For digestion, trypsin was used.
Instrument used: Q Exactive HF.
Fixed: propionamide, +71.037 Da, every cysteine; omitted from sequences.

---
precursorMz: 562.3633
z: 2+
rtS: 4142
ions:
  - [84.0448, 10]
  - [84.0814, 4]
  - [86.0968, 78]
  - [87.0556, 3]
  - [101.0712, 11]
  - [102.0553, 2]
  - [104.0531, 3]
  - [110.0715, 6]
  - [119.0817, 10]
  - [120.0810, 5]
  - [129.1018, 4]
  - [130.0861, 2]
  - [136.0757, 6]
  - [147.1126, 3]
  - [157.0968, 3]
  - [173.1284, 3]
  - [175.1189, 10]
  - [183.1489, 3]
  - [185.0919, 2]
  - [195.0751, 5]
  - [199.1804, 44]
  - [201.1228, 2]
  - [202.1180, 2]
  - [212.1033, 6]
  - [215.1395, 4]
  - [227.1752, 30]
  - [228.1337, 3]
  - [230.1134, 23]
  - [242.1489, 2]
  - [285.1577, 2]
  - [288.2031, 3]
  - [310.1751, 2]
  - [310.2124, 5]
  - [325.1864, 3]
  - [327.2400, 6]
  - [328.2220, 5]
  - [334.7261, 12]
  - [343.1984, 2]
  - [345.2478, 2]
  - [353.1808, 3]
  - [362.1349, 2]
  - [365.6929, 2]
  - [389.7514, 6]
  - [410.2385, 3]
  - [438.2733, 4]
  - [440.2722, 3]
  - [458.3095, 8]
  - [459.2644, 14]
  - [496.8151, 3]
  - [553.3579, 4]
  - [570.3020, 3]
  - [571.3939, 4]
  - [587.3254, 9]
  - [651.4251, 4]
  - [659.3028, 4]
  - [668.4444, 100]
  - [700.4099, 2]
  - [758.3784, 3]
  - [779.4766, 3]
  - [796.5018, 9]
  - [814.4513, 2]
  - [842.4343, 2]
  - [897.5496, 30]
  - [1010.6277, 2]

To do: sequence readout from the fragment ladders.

The uncharged mass of the precursor at m/z 562.3633 (2+) is 1122.712 Da.

Reading the y ions from the C-terminus, with water plus a proton (19.018) as the start:
y1 175.1189: +156.1011 = R
y2 288.2031: +113.0842 = L/I
y4 458.3095: +170.1064 = a gap that may be A + V, or G + L/I (this step gives no order)
y5 571.3939: +113.0844 = L/I
y6 668.4444: +97.0505 = P
y7 796.5018: +128.0574 = Q
y8 897.5496: +101.0478 = T
y9 1010.6277: +113.0781 = L/I
Last y ion to whole peptide (MH+): 113.09 = L/I

Take a proton (1.007) as the start and read the b series from the N-terminus:
b2 227.1752: +226.1679 = maybe L/I + L/I
b3 328.2220: +101.0468 = T

Together the steps give LLTQPL<gap 170.1064>LR, with each open stretch written as its mass. I and L are not distinguished.

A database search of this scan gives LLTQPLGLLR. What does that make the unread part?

170.1064 Da is GL, whose residues add up to 170.106.
Its calculated mass is 1122.712 Da, and the precursor gives 1122.712.

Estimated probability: 99%
Identified fragments: 84.04 -> immonium Q-NH3 | 86.10 -> immonium L/I | 101.07 -> immonium Q | 175.12 -> y1+ | 199.18 -> a2+ | 202.12 -> int(TQ-CO) | 212.10 -> int(TQ-H2O) | 215.14 -> int(LT) | 227.18 -> b2+ | 230.11 -> int(TQ) | 288.20 -> y2+ | 310.21 -> b3-H2O+ | 325.19 -> int(LTQ-H2O) | 328.22 -> b3+ | 334.73 -> y6++ | 343.20 -> int(LTQ) | 438.27 -> b4-H2O+ | 440.27 -> y8-H2O++ | 458.31 -> y4+ | 496.82 -> y9-H2O++ | 553.36 -> precursor-H2O++ | 571.39 -> y5+ | 651.43 -> y6-NH3+ | 668.44 -> y6+ | 779.48 -> y7-NH3+ | 796.50 -> y7+ | 897.55 -> y8+ | 1010.63 -> y9+
Another precursor seems to contribute: SPLVM[Oxidation]DVLNIQGVQR, 3+, precursor 562.31. Ions: 185.09 -> b2+ | 459.26 -> y4+ | 587.33 -> y5+ | 659.30 -> b6+ | 700.41 -> y6+ | 758.38 -> b7+ | 814.45 -> y7+